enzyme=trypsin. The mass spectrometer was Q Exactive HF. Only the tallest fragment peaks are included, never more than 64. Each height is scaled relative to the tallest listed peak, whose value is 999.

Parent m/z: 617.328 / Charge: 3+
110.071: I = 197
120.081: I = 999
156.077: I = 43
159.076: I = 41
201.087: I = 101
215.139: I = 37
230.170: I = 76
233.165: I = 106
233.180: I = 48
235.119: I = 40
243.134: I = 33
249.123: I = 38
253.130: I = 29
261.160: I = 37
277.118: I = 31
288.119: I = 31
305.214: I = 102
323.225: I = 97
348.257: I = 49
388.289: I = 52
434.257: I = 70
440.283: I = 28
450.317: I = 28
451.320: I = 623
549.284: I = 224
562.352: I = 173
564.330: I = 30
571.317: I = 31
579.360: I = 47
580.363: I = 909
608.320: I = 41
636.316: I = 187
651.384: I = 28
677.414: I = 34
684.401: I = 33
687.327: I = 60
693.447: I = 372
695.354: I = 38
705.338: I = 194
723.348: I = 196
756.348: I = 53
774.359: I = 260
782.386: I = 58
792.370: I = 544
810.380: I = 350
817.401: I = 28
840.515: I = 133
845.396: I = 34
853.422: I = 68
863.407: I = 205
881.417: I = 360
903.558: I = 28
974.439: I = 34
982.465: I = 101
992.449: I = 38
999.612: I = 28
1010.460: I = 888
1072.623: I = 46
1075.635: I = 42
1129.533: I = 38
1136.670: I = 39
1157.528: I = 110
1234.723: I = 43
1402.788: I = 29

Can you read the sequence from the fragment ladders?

The precursor ion (m/z 617.328, charge 3+) has a neutral mass of 1848.962 Da.

y series | from C-terminus | start H2O + H+ (19.018):
y1 451.320: +432.302 = K(+304.21)
y2 580.363: +129.043 = E
y3 693.447: +113.084 = L/I
y4 840.515: +147.068 = F
Whole peptide (MH+) minus the last y ion: 1009.45 = an unread stretch

b ions in order from the N-terminus, measured from a proton (1.007):
b1 434.257: +433.250 = E with the terminal +304.21
b2 549.284: +115.027 = D
b3 636.316: +87.032 = S
b4 723.348: +87.032 = S
b5 810.380: +87.032 = S
b6 881.417: +71.037 = A
b7 1010.460: +129.043 = E
b8 1157.528: +147.068 = F
The whole peptide (MH+ - H2O) lies 674.43 above the last b ion, matching an unread stretch

Calculated mass 1848.960 Da; matched peptide (+304.21)-EDSSSAEFLEK(+304.21). Note that the steps do not separate L from I.

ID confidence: firm
Fragment annotation:
y1 451.320
y2 580.363
y3 693.447
y4 840.515
b1 434.257
b2 549.284
b3 636.316
b4 723.348
b5 810.380
b6 881.417
b7 1010.460
b8 1157.528
y2-H2O 562.352
b4-H2O 705.338
b5-H2O 792.370
b6-H2O 863.407
b7-H2O 992.449
a3 608.320
a4 695.354
a5 782.386
a6 853.422
a7 982.465
a8 1129.533
int. SA 159.076
int. AE 201.087
int. LE-CO 215.139
int. FL-CO 233.165
int. LE 243.134
int. EF-CO 249.123
int. FL 261.160
int. EF 277.118
int. SAE 288.119
imm F 120.081
intact tag 305.214